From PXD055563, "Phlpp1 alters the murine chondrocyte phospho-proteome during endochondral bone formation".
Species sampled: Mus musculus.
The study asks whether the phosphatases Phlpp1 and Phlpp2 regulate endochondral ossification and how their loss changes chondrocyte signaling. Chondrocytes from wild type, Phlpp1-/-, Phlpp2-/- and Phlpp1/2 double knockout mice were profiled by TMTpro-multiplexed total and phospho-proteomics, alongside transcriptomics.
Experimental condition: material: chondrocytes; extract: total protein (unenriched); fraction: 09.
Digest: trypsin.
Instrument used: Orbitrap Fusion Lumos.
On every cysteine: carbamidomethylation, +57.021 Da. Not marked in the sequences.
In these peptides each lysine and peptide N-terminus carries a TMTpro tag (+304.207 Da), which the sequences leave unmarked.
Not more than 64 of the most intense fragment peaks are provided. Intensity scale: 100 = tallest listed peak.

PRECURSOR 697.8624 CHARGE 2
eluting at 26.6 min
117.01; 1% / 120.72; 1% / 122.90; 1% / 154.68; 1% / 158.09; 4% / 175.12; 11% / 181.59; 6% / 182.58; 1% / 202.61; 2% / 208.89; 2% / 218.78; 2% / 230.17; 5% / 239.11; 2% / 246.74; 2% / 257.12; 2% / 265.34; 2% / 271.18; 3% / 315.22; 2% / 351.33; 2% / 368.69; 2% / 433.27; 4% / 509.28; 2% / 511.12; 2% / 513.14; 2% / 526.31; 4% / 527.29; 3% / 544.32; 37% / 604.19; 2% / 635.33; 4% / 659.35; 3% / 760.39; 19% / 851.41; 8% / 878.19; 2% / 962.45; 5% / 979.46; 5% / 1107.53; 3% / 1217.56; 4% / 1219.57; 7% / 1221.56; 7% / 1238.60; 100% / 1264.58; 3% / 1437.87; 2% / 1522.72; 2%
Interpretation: QSDTDQQIR, firm
Modified residues: only the fixed ones; Monoisotopic mass: 1393.7122 Da; Mass error: -1.4 ppm; Share of listed intensity explained: 39%; Species: Mus musculus; Precursor neutral mass: 1393.710 Da
Fragment matches: y1-NH3 (158.09), y1 (175.12), y2-NH3 (271.18), b1 (433.27), y4-H2O (526.31), y4-NH3 (527.29), y4 (544.32), b3 (635.33), y5 (659.35), y6 (760.39), b5 (851.41), y8 (962.45), b6 (979.46), b7 (1107.53)